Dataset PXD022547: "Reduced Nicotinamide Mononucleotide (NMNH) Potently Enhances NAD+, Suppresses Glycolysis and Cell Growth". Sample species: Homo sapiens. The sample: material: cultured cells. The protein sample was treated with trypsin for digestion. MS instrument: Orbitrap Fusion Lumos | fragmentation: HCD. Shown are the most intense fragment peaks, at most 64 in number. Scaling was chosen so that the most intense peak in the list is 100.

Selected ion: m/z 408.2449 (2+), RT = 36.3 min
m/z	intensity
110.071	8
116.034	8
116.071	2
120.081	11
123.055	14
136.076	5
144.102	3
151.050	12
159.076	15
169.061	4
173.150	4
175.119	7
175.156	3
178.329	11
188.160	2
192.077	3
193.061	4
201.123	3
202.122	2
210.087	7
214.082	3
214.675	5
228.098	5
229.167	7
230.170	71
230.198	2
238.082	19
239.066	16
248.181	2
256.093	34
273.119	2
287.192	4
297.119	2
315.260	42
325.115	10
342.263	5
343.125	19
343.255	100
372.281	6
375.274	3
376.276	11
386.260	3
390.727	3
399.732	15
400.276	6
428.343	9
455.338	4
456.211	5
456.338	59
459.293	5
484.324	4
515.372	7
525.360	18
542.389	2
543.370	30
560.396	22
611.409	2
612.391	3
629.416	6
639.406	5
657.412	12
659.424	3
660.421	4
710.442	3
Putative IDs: none found
Measured neutral mass: 814.475 Da